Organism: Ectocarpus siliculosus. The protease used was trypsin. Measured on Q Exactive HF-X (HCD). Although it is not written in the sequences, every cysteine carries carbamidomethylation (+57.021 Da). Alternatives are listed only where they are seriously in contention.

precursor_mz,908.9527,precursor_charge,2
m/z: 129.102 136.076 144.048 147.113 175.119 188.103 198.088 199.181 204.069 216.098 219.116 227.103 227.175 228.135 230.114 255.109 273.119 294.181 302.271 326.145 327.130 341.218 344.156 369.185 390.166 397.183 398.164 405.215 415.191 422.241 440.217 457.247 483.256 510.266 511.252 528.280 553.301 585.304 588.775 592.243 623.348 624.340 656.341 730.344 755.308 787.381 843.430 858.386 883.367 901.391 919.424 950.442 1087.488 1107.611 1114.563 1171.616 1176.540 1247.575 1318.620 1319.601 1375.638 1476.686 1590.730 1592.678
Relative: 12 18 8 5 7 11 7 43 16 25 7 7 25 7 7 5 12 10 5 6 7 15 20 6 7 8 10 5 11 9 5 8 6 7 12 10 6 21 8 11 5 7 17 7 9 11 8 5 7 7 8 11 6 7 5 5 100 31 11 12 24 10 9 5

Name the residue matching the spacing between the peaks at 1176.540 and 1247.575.
Taking the difference yields 71.035, in agreement with alanine (A), residue mass 71.037.

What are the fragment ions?
* 1176.540 = y9
* 199.181 = a2
* 1247.575 = y10
* 216.098 = internal NT
* 227.175 = b2
* 1375.638 = y12
* 585.304 = y4
* 344.156 = internal NTGA
* 136.076 = imm(Y)
* 656.341 = y5
* 341.218 = b3
* 129.102 = y1-H2O
* 273.119 = internal NTG
* 188.103 = internal NT-CO
* 787.381 = y6
* 1318.620 = y11
* 592.243 = internal PEYMA
* 950.442 = y7
* 294.181 = y2
* 1476.686 = y13
* 422.241 = y3
* 1590.730 = y14
* 755.308 = internal PEYMAY
* 588.775 = y9^2+
* 230.114 = internal TGA
* 624.340 = b7-NH3
* 227.103 = internal PE
* 390.166 = internal PEY
* 198.088 = internal NT-H2O
* 228.135 = internal IN
* 553.301 = b6-NH3
* 405.215 = y3-NH3
* 255.109 = internal NTG-H2O
* 623.348 = b7-H2O
* 147.113 = y1

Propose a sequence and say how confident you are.
LINTGAAPEYMAYQFK
Confidence in the match: 99%
Next best: n/a

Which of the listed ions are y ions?
y1, y2, y3, y4, y5, y6, y7, y9, y10, y11, y12, y13 and y14.